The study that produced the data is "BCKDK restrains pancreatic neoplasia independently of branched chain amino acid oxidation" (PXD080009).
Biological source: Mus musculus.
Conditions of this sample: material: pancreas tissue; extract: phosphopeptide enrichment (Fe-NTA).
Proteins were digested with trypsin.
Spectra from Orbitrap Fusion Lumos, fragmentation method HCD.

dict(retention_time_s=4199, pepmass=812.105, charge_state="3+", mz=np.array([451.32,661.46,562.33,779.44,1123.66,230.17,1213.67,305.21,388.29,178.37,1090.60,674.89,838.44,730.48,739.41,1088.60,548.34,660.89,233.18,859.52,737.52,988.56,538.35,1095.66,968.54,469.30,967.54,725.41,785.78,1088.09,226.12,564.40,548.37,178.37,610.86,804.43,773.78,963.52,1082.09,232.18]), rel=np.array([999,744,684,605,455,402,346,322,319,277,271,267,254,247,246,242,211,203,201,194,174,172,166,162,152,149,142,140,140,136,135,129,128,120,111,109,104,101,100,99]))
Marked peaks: internal PQ at 226.12; whole tag at 305.21; y1 at 451.32; b3²⁺ at 469.30; b5²⁺ at 562.33; y2 at 564.40; b6²⁺ at 610.86; y3 at 661.46; b7²⁺ at 674.89; y4-H3PO4 at 730.48; b1 at 737.52; b8²⁺ at 739.41; parent-H3PO4³⁺ at 779.44; b10-H3PO4²⁺ at 838.44; y5-H3PO4 at 859.52; y6-H3PO4 at 988.56; a5 at 1095.66; b5 at 1123.66; y8-H3PO4 at 1213.67
Possible sequences:
1. (tmtpro)-K(tmtpro)AEGEPQEES(ph)PLK(tmtpro): firm, 99%
Modifications: a TMTpro tag on the N-terminus, a TMTpro tag on K1, phosphorylation on S10 and a TMTpro tag on K13 | Calculated monoisotopic mass: 2433.2974 Da | Matched intensity: 63% | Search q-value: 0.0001 | Protein match: Bcl-2-associated transcription factor 1 (Bclaf1, Q8K019) | Position in protein: 168-180 | Neutral mass: 2433.293 Da | Residues the ladder does not order: A2-E3, G4-E5, E9-S10